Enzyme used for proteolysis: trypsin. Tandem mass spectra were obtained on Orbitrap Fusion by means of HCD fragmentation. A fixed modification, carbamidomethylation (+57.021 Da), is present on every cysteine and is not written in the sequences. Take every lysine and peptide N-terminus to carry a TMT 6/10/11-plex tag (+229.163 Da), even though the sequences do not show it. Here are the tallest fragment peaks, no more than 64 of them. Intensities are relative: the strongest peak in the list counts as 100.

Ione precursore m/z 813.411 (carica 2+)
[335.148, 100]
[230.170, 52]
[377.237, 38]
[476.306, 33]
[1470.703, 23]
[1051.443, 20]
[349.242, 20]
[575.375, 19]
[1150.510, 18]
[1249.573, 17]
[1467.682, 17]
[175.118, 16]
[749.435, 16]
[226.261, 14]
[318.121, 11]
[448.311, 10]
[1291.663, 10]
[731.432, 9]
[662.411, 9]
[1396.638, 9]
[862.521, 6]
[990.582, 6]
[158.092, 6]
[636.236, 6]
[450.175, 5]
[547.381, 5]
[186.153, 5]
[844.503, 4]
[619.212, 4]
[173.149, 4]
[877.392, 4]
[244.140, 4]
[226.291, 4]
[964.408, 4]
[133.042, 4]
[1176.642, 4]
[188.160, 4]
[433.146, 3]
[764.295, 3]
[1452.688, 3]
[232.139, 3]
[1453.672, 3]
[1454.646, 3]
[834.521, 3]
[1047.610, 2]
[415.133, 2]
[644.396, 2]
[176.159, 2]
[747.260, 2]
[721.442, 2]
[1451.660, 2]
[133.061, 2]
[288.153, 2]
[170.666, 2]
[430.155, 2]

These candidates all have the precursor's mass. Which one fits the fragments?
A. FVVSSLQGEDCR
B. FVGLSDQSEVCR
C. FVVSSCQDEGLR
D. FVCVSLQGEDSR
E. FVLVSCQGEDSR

Result: A, FVVSSLQGEDCR. Matched fragment ions of the b and y series: 20 for A, 7 for B, 11 for C, 5 for D and 5 for E.

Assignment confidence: very strong, 99%
Peak assignments: Imm-C(cam) (133.042), y1-NH3 (158.092), y1 (175.118), cleaved tag (230.170), internal SSL (288.153), y2-NH3 (318.121), y2 (335.148), a1 (349.242), b1 (377.237), internal QGED (430.155), y3-NH3 (433.146), a2 (448.311), y3 (450.175), b2 (476.306), a3 (547.381), b3 (575.375), y5-NH3 (619.212), y5 (636.236), b4-H2O (644.396), b4 (662.411), a5 (721.442), b5-H2O (731.432), y6-NH3 (747.260), b5 (749.435), y6 (764.295), a6 (834.521), b6-H2O (844.503), b6 (862.521), y7 (877.392), y8 (964.408), b7 (990.582), b8 (1047.610), y9 (1051.443), y10 (1150.510), b9 (1176.642), y11 (1249.573), b10 (1291.663)